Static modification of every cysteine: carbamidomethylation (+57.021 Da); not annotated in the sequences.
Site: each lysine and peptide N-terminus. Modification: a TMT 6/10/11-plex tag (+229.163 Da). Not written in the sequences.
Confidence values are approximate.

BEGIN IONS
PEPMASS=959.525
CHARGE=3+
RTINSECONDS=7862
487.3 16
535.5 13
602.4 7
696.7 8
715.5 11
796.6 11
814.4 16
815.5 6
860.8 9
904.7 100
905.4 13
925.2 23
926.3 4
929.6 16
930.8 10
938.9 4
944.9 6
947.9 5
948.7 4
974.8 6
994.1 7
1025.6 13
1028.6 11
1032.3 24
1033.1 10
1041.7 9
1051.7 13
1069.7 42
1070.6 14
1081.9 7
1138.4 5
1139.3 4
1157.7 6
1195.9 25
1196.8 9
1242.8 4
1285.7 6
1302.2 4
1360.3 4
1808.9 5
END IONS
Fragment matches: y5+ = 602.4 | y6+ +L = 715.5 | y7+ +V = 814.4 | y8+ +D = 929.6 | y9+ +V = 1028.6 | y10+ +E = 1157.7 | y11+ +Q = 1285.7 | y16++ = 904.7 | b8+ = 1069.7 | b8++ = 535.5 | b11++ +PPQ = 696.7 | b13++ +AE = 796.6 | b14++ +Q = 860.8 | b15++ +E = 925.2 | b16++ +V = 974.8 | b17++ +D = 1032.3 | b18++ +V = 1081.9 | b22++ = 1302.2 | b8-H2O+ = 1051.7 | a8+ = 1041.7 | y4+ or b2+ = 487.3 | y22++ or b20++ = 1195.9 | y7+ isotope = 815.5 | y8+ isotope = 930.8 | b8+ isotope = 1070.6
Best candidate: RTPSLALTPPQAEQEVDVLDVNVR 99%
Cleavages seen: 10 of 23
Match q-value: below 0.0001
Source protein: Neurogenic locus notch homolog protein 2 (NOTCH2, Q04721)
Observed mass: 2875.553 Da
Residues whose order the peaks leave open: R1-T8, P9-Q11, A12-E13, D20-N22, V23-R24

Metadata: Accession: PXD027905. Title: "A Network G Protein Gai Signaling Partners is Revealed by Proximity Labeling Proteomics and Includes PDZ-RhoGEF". Sample: Homo sapiens. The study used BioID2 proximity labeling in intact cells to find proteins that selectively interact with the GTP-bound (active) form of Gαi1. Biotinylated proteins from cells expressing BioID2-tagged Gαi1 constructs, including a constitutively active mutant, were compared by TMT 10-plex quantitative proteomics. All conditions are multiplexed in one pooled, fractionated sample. For digestion, trypsin was used. Instrument = Orbitrap Fusion; fragmentation = CID. Fragments were measured at unit resolution, so match them within 0.5 m/z.